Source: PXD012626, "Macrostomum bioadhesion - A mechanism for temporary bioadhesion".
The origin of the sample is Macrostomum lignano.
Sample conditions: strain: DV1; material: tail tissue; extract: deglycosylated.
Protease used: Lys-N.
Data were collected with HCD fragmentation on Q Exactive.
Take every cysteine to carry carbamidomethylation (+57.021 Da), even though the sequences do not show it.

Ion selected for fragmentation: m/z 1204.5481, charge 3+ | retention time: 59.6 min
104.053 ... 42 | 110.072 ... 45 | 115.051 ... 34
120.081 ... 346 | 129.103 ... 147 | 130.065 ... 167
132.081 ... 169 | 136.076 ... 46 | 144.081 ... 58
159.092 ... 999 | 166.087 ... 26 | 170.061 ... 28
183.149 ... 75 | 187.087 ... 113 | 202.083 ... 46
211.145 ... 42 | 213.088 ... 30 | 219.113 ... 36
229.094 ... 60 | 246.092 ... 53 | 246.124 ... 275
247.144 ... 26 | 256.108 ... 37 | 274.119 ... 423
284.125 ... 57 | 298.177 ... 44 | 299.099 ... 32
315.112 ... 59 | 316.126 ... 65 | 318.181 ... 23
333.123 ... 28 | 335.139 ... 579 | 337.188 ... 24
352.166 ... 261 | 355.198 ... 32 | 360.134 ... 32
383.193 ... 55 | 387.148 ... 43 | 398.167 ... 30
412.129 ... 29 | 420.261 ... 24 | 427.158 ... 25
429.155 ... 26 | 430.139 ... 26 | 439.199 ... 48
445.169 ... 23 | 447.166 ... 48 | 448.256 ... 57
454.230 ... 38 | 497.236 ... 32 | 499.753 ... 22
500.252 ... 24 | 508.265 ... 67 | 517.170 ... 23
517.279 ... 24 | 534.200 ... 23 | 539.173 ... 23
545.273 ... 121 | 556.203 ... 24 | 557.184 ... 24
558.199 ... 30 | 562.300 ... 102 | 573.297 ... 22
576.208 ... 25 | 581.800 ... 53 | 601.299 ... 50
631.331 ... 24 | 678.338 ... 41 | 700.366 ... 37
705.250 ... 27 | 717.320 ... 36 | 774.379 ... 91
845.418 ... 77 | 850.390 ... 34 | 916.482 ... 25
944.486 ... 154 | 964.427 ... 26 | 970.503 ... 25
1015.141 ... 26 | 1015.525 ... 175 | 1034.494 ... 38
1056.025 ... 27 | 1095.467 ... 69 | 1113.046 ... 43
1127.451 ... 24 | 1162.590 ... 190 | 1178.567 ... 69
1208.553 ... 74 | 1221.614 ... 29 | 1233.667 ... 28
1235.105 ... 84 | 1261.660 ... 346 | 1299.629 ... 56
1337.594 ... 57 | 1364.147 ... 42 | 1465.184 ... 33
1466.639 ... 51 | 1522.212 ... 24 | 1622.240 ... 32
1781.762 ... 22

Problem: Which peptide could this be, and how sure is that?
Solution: KVGYNPDAVAFVPISGWHGDNMIEESNNMSWF
Probability: 99%

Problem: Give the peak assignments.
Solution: immonium M 104.053, immonium H 110.072, immonium F 120.081, immonium Y 136.076, immonium W 159.092, y1 166.087, internal-SN 202.083, b2-NH3 211.145, internal-PD 213.088, internal-AF 219.113, internal-NN 229.094, internal-NM 246.092, internal-SW-CO 246.124, internal-FV 247.144, internal-SW-H2O 256.108, internal-SW 274.119, internal-PDA 284.125, internal-PIS 298.177, internal-NMS-H2O 315.112, internal-SNN 316.126, internal-VAF 318.181, internal-NMS 333.123, y2 352.166, internal-PISG 355.198, internal-NNM 360.134, internal-PDAV 383.193, internal-NPDA 398.167, a4 420.261, y3 439.199, internal-ESNN 445.169, internal-SNNM 447.166, b4 448.256, internal-PDAVA 454.230, b10-NH3++ 499.753, b10-NH3++ isotope 500.252, b10++ 508.265, b5-NH3 545.273, b5 562.300, b11++ 581.800, internal-PDAVAF 601.299, b12++ 631.331, internal-PISGWH 678.338, b7 774.379, b8 845.418, b9 944.486, b10 1015.525, b20++ 1056.025, b21++ 1113.046, b11 1162.590, b22++ 1178.567, a12 1233.667, b23++ 1235.105, b12 1261.660, b24++ 1299.629, b25++ 1364.147, b30-NH3++ 1622.240

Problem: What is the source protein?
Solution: Elongation factor 1-alpha (A0A1I8GGZ6), residues 181 to 212 (shared; other genes: 5).

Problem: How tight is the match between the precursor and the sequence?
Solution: Theory gives m/z 1204.5501; the error is then -1.7 ppm.

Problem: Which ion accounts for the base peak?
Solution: m/z 159.092 = immonium W; the immonium ion of tryptophan.